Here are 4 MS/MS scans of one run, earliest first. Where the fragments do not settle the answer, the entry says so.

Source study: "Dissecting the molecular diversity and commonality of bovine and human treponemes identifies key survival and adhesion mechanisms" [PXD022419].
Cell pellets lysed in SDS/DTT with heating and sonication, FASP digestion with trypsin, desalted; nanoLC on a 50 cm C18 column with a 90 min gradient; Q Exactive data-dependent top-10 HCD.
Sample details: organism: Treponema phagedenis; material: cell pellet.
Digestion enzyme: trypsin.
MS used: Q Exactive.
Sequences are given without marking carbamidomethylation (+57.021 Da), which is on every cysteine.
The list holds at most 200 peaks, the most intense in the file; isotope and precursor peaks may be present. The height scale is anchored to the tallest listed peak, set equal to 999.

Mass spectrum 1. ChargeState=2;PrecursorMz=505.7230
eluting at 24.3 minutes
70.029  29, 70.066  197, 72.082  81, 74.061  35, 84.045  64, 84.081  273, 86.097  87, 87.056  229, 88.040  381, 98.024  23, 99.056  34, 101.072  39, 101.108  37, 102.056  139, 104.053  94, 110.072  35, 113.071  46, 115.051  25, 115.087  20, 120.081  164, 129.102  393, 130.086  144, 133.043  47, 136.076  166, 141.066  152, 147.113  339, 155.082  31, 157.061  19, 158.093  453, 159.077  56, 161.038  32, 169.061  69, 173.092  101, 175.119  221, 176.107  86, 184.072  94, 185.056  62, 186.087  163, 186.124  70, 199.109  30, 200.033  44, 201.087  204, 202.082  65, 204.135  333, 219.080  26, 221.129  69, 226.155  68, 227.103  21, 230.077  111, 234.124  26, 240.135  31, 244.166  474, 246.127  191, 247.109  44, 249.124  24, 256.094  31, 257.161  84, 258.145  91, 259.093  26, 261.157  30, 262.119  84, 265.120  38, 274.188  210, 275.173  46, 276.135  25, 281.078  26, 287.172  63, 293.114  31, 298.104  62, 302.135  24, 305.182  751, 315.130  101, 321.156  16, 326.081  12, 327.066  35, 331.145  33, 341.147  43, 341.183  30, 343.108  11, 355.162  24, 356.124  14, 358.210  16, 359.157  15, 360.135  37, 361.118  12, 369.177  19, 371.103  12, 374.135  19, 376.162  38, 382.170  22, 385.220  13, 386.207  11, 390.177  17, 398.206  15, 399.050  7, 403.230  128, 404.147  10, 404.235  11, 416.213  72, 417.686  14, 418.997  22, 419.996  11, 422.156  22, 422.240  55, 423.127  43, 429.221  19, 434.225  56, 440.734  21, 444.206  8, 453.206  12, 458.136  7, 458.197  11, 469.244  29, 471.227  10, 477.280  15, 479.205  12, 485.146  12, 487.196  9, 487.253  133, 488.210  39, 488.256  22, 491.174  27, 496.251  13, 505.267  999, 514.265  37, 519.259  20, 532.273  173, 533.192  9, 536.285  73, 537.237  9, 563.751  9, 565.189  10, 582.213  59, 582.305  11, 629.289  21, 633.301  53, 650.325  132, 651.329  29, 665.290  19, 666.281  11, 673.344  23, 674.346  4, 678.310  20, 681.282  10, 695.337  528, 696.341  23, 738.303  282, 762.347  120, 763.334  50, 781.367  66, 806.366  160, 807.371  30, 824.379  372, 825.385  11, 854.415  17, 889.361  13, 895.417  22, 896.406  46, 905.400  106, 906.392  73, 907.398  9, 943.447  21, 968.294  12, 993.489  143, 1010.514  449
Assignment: unidentified
Seems to contain ions of: NAEYEEVR (2+, m/z 505.23): 175.119 is y1, 186.087 is b2, 274.188 is y2, 315.130 is b3, 403.230 is y3, 532.273 is y4, 695.337 is y5, 824.379 is y6, 895.417 is y7

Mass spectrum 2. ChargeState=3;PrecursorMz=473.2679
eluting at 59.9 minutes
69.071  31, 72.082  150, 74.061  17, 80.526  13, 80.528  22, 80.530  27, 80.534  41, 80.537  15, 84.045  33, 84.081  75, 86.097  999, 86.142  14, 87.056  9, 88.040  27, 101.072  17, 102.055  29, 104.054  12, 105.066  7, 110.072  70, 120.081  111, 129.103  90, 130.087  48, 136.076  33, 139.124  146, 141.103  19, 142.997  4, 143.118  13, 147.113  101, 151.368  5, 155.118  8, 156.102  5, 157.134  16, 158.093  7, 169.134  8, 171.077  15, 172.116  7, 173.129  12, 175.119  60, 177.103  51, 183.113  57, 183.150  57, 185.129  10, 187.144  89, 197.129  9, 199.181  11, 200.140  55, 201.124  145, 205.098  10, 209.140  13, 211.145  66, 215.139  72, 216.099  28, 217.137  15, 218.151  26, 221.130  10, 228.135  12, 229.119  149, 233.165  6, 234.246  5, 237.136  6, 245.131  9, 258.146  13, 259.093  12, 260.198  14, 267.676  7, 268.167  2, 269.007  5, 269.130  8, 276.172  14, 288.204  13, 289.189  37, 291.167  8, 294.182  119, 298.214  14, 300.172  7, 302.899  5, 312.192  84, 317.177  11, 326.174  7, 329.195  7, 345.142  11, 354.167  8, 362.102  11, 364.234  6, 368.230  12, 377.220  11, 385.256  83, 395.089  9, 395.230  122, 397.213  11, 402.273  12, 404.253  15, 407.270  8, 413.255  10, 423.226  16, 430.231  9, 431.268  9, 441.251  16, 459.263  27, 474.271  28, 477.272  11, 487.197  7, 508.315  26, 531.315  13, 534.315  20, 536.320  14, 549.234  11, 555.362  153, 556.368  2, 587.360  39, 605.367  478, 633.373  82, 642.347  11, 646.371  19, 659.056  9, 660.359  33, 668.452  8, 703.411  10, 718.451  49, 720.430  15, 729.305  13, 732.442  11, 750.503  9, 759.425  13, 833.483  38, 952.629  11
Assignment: unknown
Seems to contain ions of: GFSQEIVEEIAAK (3+, m/z 474.25): 147.113 is y1, 205.098 is b2, 218.151 is y2, 289.189 is y3, 402.273 is y4, 531.315 is y5, 549.234 is b5, 660.359 is y6, 759.425 is y7

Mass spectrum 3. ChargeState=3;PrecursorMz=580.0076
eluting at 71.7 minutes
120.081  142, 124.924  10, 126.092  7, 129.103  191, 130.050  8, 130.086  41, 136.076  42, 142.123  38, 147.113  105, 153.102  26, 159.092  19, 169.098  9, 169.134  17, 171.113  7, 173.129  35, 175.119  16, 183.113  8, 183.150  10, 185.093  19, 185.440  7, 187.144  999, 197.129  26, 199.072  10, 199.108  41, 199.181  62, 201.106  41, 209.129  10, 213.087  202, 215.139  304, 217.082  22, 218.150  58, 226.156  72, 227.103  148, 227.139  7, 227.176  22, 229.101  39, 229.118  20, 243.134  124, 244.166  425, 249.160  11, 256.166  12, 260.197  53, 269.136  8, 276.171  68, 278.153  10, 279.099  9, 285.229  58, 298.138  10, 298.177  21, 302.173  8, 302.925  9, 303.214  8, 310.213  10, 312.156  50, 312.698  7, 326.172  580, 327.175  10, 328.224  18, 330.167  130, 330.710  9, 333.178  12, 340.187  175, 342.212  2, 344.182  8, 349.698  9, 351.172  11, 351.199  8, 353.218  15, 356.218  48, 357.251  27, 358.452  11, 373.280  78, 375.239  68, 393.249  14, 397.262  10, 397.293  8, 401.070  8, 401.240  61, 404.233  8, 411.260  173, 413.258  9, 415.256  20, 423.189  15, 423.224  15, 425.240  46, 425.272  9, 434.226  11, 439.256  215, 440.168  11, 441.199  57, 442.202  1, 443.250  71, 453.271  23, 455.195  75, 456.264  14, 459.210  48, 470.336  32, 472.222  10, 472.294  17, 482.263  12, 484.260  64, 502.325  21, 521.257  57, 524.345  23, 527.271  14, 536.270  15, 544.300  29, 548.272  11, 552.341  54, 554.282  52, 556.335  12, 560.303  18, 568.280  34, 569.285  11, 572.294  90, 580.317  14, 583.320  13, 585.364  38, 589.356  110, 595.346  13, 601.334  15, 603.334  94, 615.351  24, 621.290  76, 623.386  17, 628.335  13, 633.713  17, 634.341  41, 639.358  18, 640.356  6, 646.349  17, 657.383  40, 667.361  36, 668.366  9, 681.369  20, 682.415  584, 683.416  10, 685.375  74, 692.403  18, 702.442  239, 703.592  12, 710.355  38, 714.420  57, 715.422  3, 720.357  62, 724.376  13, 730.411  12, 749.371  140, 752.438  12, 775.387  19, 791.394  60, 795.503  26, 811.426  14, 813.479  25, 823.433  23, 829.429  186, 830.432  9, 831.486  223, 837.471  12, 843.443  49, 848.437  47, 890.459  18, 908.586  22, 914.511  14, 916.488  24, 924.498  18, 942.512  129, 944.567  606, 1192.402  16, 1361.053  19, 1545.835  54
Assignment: no reliable match
Seems to contain ions of: FKVPMPELIPDLIPK (3+, m/z 579.67): 147.113 is y1, 244.166 is y2, 276.171 is b2, 357.251 is y3, 375.239 is b3, 470.336 is y4, 472.294 is b4, 585.364 is y5, 603.334 is b5, 682.415 is y6, 795.503 is y7, 829.429 is b7, 908.586 is y8, 942.512 is b8

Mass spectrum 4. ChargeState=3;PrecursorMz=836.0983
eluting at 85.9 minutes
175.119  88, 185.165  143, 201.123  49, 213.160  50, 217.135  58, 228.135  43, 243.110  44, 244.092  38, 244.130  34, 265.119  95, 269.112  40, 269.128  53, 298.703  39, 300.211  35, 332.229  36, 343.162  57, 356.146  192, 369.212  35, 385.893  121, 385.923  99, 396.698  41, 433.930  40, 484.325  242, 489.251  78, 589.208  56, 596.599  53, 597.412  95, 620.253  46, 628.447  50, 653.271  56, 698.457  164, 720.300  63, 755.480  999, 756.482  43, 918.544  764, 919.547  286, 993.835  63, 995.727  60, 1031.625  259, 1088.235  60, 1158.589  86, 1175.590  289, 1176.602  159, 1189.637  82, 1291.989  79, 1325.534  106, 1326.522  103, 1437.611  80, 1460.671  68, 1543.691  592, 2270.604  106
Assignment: not identified